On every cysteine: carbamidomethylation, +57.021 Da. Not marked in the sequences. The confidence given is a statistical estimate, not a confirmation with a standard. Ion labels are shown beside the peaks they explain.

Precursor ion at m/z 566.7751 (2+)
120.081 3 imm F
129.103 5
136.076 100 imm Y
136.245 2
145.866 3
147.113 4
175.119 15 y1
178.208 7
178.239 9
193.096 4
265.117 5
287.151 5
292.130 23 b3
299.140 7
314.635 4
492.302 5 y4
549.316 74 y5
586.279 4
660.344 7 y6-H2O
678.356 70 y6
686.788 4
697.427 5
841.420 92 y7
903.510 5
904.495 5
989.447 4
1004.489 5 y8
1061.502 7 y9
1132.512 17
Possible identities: {"AGYYEGGIFR": "very strong"}
Formula: C53H73N13O15
Precursor error: +0.7 ppm
Explained intensity: 80%
Source protein: Protein crossbronx homolog (LOC113501198, A0A7E5WCD7)
Measured neutral mass: 1131.536 Da

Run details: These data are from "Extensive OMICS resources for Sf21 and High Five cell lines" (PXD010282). Organisms in this study: Spodoptera frugiperda and Trichoplusia ni. Sample conditions: strain: High Five; material: cells; extract: tryptic peptides, high pH reversed-phase prefractionated; method: MaxQuant Andromeda peak list, HCD FTMS. Proteolysis: trypsin. Processing: isotope clusters collapsed and converted to charge 1; other peaks left as measured.